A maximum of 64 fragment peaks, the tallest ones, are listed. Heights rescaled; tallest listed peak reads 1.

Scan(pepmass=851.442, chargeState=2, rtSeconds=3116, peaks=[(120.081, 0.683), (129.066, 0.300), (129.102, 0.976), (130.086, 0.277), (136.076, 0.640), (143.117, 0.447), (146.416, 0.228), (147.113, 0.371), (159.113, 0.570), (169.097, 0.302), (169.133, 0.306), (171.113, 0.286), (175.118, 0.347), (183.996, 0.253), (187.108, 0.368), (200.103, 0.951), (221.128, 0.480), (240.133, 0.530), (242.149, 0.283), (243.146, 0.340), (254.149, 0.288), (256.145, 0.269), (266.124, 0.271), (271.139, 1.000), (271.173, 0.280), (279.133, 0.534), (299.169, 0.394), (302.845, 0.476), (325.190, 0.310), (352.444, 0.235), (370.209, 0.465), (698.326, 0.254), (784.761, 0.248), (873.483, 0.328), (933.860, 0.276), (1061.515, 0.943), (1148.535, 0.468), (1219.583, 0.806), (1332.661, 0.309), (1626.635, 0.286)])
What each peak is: 175.118 (y1 +R), 1061.515 (y9), 1148.535 (y10 +S), 1219.583 (y11 +A), 1332.661 (y12 +I), 129.066 (b2 +AG), 200.103 (b3 +A), 271.139 (b4 +A), 370.209 (b5 +V), 243.146 (a4), 242.149 (AAV internal), 299.169 (GAAV internal), 136.076 (Y immonium)
Best match: AGAAVIASPIAPYEESR - firm
Modifications: none
Chemical formula: C75H120N20O25
Intensity explained: 42%
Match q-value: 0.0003
Precursor neutral mass: 1700.869 Da

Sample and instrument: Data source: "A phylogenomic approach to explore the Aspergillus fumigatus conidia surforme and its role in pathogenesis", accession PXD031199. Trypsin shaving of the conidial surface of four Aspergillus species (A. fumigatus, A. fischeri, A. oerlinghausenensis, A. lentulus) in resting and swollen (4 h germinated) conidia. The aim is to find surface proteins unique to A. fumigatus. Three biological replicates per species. Proteolytic enzyme: trypsin. The mass spectrometer was Q Exactive HF.